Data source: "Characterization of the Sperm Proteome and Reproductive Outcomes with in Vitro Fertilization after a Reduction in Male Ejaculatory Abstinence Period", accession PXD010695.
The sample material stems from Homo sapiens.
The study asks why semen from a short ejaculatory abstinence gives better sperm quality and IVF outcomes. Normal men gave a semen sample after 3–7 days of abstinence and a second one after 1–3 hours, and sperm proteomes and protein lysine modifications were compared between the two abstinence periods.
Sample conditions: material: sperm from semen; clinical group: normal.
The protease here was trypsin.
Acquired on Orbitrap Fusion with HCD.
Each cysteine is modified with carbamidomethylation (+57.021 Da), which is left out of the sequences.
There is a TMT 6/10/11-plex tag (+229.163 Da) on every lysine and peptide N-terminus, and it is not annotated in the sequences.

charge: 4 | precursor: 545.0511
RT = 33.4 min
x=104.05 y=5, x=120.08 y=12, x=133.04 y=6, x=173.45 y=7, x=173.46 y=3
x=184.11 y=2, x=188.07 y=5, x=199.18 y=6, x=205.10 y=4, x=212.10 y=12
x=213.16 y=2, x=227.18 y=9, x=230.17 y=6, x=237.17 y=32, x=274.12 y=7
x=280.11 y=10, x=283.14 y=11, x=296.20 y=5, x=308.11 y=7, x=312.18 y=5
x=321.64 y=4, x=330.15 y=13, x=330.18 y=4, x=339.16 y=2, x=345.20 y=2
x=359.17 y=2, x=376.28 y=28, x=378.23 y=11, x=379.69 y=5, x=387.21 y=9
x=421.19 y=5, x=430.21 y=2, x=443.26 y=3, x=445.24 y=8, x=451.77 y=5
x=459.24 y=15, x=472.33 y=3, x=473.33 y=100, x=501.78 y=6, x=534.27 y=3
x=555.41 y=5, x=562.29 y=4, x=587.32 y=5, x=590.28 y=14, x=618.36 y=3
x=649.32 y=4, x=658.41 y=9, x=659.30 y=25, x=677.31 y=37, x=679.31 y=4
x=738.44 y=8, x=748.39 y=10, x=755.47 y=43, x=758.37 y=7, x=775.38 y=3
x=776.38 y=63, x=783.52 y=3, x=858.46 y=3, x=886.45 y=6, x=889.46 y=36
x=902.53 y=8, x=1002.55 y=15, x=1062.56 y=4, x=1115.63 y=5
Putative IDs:
- DNMSVILICFPNAPK (99%)
Modified residues: only the fixed ones
Chemical formula: C92[13C]8H163N21[15N]2O26S2
Theoretical neutral mass: 2176.1790 Da
Mass error: -1.7 ppm
Matched intensity: 85%
Cleavages seen: 13 of 14
Species: Homo sapiens
Observed mass: 2176.175 Da
Labelled peaks:
| m/z | ion |
|---|---|
| 104.05 | M immonium |
| 120.08 | F immonium |
| 133.04 | C(cam) immonium |
| 184.11 | internal-PN-CO |
| 199.18 | internal-IL-CO |
| 212.10 | internal-PN |
| 213.16 | internal-VI |
| 227.18 | internal-IL |
| 230.17 | cleaved tag |
| 237.17 | y2^2 |
| 274.12 | internal-IC |
| 280.11 | internal-CF-CO |
| 283.14 | internal-PNA |
| 308.11 | internal-CF |
| 345.20 | b1 |
| 359.17 | internal-FPN |
| 376.28 | y1 |
| 378.23 | y5^2 |
| 387.21 | internal-LIC |
| 421.19 | internal-ICF |
| 430.21 | internal-FPNA |
| 451.77 | y6^2 |
| 459.24 | b2 |
| 473.33 | y2 |
| 534.27 | internal-LICF |
| 562.29 | a3 |
| 590.28 | b3 |
| 649.32 | a4 |
| 658.41 | y4 |
| 659.30 | b4-H2O |
| 677.31 | b4 |
| 738.44 | y5-NH3 |
| 748.39 | a5 |
| 755.47 | y5 |
| 758.37 | b5-H2O |
| 776.38 | b5 |
| 889.46 | b6 |
| 902.53 | y6 |
| 1002.55 | b7 |
| 1062.56 | y7 |
| 1115.63 | b8 |